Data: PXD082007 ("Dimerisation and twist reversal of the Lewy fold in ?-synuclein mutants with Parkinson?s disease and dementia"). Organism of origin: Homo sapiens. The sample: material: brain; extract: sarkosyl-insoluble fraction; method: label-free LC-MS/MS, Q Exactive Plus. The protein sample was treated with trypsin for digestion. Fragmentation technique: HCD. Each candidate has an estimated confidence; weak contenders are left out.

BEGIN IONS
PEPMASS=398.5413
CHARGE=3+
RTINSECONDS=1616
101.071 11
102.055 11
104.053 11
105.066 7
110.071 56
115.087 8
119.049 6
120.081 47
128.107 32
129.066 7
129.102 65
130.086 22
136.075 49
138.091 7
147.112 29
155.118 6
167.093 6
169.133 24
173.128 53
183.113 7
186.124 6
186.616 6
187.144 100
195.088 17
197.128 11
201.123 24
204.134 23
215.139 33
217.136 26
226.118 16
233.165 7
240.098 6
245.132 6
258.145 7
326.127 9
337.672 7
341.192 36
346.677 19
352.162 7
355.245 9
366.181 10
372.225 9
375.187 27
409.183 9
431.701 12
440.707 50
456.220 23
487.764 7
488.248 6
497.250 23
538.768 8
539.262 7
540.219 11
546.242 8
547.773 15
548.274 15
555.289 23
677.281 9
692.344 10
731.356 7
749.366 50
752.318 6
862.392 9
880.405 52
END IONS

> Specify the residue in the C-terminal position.
That is lysine (K).

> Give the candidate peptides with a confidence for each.
VTIMGHVDHGK, probability 99%

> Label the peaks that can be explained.
104.053	imm. M
110.071	imm. H
129.102	y1-H2O
130.086	y1-NH3
147.112	y1
167.093	GH-CO internal
173.128	a2
183.113	b2-H2O
186.124	y2-H2O
187.144	TI-CO internal
195.088	GH internal
197.128	TI-H2O internal
201.123	b2
204.134	y2
215.139	TI internal
217.136	IM-CO internal
245.132	IM internal
326.127	MGH internal
337.672	y6-H2O++
341.192	y3
346.677	y6++
352.162	HVD internal
366.181	y7-H2O++
375.187	y7++
409.183	GHVD internal
431.701	y8-H2O++
440.707	y8++
456.220	y4
488.248	y9-H2O++
497.250	y9++
538.768	y10-H2O++
539.262	y10-NH3++
547.773	y10++
548.274	y10++ M+1
555.289	y5
692.344	y6
731.356	y7-H2O
749.366	y7
862.392	y8-H2O
880.405	y8

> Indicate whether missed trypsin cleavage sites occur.
No, none.